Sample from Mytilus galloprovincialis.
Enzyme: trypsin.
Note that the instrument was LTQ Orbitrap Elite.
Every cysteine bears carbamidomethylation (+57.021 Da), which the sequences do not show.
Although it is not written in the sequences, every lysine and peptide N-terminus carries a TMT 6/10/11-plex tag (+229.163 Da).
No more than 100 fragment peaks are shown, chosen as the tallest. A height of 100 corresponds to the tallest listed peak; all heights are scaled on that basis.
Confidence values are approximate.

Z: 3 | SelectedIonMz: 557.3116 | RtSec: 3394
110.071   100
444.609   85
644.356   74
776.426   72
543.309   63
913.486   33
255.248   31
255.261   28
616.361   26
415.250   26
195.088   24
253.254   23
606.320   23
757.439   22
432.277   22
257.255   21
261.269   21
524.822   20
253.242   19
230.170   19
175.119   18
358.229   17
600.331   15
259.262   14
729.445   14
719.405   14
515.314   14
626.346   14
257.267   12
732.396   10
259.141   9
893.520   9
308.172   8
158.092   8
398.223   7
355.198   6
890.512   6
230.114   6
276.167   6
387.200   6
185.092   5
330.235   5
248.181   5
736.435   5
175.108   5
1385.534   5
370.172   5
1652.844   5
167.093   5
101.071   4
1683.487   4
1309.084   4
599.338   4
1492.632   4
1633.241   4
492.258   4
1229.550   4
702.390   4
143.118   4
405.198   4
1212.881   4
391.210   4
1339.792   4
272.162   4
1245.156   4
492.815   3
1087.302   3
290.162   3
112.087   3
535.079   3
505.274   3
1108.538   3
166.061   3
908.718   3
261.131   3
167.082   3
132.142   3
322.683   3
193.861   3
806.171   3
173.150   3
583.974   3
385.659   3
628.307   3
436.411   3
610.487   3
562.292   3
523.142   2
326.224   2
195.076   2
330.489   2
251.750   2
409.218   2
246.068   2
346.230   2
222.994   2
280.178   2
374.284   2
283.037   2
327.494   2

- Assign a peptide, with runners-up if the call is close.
  QGQTIHGITTQTR
Conf.: almost certain
Runners-up: none

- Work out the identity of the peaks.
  {"101.071": "immonium Q", "110.071": "immonium H", "112.087": "immonium R-NH3", "158.092": "y1-NH3", "167.093": "HG-CO internal", "175.119": "y1", "195.088": "HG internal", "230.114": "QT internal", "230.170": "intact tag", "259.141": "y2-NH3", "272.162": "GIT internal", "276.167": "y2", "308.172": "IHG internal", "330.235": "a1", "358.229": "b1", "387.200": "y3-NH3", "398.223": "b2-NH3", "409.218": "TIHG internal", "415.250": "b2", "505.274": "y4", "515.314": "a3", "543.309": "b3", "606.320": "y5", "616.361": "a4", "626.346": "b4-H2O", "644.356": "b4", "719.405": "y6", "729.445": "a5", "757.439": "b5", "776.426": "y7", "913.486": "y8"}